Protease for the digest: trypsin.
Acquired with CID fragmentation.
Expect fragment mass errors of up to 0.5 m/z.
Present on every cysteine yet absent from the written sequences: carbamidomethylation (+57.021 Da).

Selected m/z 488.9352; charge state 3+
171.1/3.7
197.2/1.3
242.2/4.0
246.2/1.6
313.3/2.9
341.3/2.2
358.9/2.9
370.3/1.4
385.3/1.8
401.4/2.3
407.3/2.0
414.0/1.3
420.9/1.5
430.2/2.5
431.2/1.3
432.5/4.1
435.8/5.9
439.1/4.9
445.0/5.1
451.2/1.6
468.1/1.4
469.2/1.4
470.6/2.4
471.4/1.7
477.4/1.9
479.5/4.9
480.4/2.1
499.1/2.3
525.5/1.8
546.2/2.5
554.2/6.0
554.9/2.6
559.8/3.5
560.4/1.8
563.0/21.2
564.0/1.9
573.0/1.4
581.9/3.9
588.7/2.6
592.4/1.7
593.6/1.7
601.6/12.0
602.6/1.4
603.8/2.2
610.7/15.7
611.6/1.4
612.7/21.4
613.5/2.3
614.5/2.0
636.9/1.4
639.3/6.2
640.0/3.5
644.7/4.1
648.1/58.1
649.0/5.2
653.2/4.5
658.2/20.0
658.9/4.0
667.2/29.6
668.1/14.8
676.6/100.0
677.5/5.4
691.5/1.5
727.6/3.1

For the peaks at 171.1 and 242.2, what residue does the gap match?
The two peaks differ by 71.1; this matches alanine (A), residue mass 71.0.

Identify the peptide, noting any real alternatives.
LGAVQNRLEHTIN
Conf.: confident
Other contenders: n/a

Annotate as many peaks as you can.
y12 2+ 676.6 | y11 2+ 648.1 | b12 2+ 667.2 | y10 2+ 612.7 | y9 2+ 563.0 | b11 2+ 610.7 | b11-H2O 2+ 601.6 | b3 242.2 | b2 171.1 | b10 2+ 559.8 | b4 341.3

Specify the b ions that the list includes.
b2, b3, b4, b10, b11 and b12.

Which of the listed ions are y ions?
y9, y10, y11 and y12.

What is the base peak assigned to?
It is y12 2+ at m/z 676.6: the last 12 residues (GAVQNRLEHTIN), charge 2+.